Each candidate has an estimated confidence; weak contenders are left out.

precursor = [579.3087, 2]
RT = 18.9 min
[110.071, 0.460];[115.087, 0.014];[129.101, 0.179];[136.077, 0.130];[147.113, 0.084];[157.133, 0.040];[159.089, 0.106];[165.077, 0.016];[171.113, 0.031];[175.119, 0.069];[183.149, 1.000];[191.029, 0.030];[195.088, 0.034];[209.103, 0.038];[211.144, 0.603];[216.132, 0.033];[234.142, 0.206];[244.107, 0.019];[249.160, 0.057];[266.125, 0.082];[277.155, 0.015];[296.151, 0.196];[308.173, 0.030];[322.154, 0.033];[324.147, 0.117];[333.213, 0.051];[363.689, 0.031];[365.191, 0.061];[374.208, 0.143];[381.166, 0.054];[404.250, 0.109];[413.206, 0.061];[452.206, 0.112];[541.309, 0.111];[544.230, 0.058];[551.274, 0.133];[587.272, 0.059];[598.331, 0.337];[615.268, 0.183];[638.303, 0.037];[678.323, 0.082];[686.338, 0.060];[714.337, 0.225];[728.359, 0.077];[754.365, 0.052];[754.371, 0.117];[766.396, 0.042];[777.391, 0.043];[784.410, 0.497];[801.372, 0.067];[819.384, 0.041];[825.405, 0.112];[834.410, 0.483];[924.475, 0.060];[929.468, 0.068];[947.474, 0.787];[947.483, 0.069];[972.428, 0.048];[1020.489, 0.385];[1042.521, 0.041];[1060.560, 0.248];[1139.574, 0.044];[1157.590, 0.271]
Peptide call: PLYWGHAVSK 99%
Calculated mass: 1156.6029 Da
Share of listed intensity explained: 67%
Backbone bonds with an ion: 9 of 9
Neutral mass: 1156.603 Da
Specificity: one end was not made by the enzyme
Stretches of unproven order: none
Peak assignments:
- 183.149: a2
- 947.474: y8
- 211.144: b2
- 784.410: y7
- 110.071: imm H
- 598.331: y6
- 1060.560: y9
- 234.142: y2
- 129.101: y1-H2O
- 374.208: b3
- 136.077: imm Y
- 452.206: internal-WGHA
- 825.405: b7
- 541.309: y5
- 404.250: y4
- 159.089: imm W
- 147.113: y1
- 266.125: internal-GHA
- 929.468: y8-H2O
- 413.206: b7^2
- 365.191: internal-GHAV
- 924.475: b8
- 544.230: internal-YWGH
- 249.160: internal-LY-CO
- 381.166: internal-WGH
- 754.365: b6
- 333.213: y3
- 766.396: y7-H2O
- 209.103: internal-HA
- 195.088: internal-GH
- 216.132: y2-H2O
- 171.113: internal-AV
- 308.173: internal-HAV
- 244.107: internal-WG
- 277.155: internal-LY

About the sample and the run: The digestion used trypsin.